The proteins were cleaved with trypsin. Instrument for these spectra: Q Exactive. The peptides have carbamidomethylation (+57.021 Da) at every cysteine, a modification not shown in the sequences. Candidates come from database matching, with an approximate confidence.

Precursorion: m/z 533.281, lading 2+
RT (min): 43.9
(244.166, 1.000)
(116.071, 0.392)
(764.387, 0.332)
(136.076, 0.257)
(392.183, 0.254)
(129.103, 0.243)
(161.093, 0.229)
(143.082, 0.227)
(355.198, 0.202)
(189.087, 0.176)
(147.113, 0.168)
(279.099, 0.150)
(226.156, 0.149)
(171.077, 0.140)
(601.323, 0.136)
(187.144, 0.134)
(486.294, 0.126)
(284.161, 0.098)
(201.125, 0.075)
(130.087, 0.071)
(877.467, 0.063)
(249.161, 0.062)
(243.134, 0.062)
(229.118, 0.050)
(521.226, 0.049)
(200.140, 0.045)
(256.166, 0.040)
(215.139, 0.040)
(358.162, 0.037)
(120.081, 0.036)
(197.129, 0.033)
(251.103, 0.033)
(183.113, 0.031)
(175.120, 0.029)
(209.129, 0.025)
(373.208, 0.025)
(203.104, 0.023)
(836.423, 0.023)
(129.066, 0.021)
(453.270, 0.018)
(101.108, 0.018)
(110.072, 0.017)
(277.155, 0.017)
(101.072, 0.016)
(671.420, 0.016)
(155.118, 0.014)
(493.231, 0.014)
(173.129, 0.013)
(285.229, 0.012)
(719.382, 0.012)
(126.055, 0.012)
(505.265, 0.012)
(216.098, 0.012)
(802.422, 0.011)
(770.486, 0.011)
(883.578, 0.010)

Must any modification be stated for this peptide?
None.

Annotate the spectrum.
mz,ion
147.113,y1
244.166,y2
373.208,y3
486.294,y4
601.323,y5
764.387,y6
877.467,y7
189.087,b2
129.103,y1-H2O
130.087,y1-NH3
226.156,y2-H2O
355.198,y3-H2O
171.077,b2-H2O
284.161,b3-H2O
161.093,a2
187.144,TI-CO internal
197.129,TI-H2O internal
201.125,DL-CO internal
215.139,TI internal
229.118,DL internal
243.134,LE internal
249.161,IY-CO internal
251.103,YD-CO internal
277.155,IY internal
279.099,YD internal
358.162,DLE internal
392.183,IYD internal
493.231,TIYD internal
505.265,IYDL internal
521.226,YDLE internal
101.108,immonium K
136.076,immonium Y

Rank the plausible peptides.
STIYDLEPK
Chance of being right: 0.99

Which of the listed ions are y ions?
y1, y2, y3, y4, y5, y6 and y7.

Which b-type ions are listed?
b2.